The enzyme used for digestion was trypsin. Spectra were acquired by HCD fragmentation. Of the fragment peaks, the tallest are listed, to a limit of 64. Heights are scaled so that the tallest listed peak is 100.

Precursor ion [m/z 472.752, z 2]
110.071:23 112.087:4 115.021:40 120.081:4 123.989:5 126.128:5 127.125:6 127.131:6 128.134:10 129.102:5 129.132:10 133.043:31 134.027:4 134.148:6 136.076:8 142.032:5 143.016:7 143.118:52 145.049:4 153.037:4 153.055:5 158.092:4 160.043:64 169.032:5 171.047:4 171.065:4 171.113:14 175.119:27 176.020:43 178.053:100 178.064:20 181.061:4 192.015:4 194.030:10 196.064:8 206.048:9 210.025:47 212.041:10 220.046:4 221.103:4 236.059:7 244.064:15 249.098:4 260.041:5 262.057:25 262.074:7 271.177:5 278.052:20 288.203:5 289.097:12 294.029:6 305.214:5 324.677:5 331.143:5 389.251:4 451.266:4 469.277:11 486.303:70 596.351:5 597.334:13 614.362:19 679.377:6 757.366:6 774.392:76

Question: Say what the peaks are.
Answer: R-NH3 immonium 112.09, C(cam) immonium 133.04, a2 143.12, y1-NH3 158.09, b2 171.11, y1 175.12, y2-NH3 271.18, y2 288.20, b3 331.14, y3 389.25, y4-NH3 469.28, y4 486.30, y5-H2O 596.35, y5-NH3 597.33, y5 614.36, y6-NH3 757.37, y6 774.39

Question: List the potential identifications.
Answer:
1. AVC(cam)QPTLR	0.99